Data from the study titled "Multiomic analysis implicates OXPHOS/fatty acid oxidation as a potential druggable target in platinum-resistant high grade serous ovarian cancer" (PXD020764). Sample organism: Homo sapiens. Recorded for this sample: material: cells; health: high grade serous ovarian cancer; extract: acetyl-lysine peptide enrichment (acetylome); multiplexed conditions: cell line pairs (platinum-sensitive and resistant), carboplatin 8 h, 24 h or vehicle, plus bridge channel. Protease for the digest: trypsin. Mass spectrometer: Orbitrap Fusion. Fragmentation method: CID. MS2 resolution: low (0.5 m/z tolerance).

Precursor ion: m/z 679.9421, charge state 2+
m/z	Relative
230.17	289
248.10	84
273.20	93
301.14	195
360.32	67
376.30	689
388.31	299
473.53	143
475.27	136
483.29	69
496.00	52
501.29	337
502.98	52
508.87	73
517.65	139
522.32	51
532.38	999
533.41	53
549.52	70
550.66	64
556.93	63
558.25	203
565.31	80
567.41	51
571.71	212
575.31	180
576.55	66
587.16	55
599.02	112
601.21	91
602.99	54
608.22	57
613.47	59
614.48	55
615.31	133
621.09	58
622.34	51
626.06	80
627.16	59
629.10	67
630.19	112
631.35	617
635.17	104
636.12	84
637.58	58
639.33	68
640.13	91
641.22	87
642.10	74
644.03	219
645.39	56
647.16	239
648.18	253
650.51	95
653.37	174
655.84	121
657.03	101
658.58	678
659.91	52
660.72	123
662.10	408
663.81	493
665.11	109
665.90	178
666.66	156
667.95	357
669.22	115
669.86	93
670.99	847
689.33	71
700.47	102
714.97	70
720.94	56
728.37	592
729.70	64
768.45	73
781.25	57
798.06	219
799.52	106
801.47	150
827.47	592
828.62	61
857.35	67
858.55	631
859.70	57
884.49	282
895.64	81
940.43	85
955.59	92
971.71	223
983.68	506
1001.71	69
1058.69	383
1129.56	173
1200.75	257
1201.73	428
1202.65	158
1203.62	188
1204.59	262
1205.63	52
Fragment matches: 273.20 is a1 | 301.14 is b1 | 360.32 is a2 | 376.30 is y1 | 388.31 is b2 | 475.27 is y2 | 483.29 is b3-H2O | 501.29 is b3 | 532.38 is y3 | 533.41 is y3 M+1 | 558.25 is b4 | 631.35 is y4 | 670.99 is precursor-H2O++ | 700.47 is a5 | 728.37 is b5 | 799.52 is a6 | 801.47 is y5 | 827.47 is b6 | 828.62 is b6 M+1 | 858.55 is y6 | 859.70 is y6 M+1 | 884.49 is b7 | 955.59 is a8 | 971.71 is y7 | 983.68 is b8 | 1058.69 is y8
Suggested sequence: (+229.16)-ASLGK(+42.01)VGVK(+229.16)
Chance of being right: 0.99
Other possibilities: n/a
Formula: C56[13C]8H113N13[15N]2O16 | Cleavages seen: 8 of 8 | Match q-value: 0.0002 | Protein: Proliferation marker protein Ki-67 (MKI67, P46013)